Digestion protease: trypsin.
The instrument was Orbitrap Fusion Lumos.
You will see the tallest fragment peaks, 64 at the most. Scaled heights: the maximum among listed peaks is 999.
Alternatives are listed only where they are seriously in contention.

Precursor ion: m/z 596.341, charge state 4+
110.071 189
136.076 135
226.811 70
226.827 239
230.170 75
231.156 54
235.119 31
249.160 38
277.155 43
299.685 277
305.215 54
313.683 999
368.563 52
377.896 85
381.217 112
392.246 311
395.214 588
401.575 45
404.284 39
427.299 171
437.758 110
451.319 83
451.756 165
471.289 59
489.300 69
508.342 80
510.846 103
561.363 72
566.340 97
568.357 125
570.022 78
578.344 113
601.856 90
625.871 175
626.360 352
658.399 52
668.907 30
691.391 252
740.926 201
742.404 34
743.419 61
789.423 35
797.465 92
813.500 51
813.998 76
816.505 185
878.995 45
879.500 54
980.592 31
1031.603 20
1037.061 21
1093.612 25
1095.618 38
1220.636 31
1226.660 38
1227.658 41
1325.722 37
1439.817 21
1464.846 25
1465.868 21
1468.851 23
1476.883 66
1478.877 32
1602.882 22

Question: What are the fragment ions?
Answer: 510.846 (y3^2), 568.357 (y4^2), 625.871 (y5^2), 691.391 (y6^2), 740.926 (y7^2), 797.465 (y8^2), 878.995 (y9^2), 392.246 (b1), 489.300 (b2), 626.360 (b3), 313.683 (b3^2), 789.423 (b4), 395.214 (b4^2), 451.756 (b5^2), 471.289 (b2-H2O), 235.119 (int. PH), 249.160 (int. YI-CO), 277.155 (int. YI), 110.071 (H immonium), 136.076 (Y immonium), 305.215 (cleaved tag), 879.500 (y9^2 13C)

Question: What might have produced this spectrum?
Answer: (tmtpro)-SPHYIVMN(deam)DK(tmtpro)K(tmtpro)H
Probability correct: 99%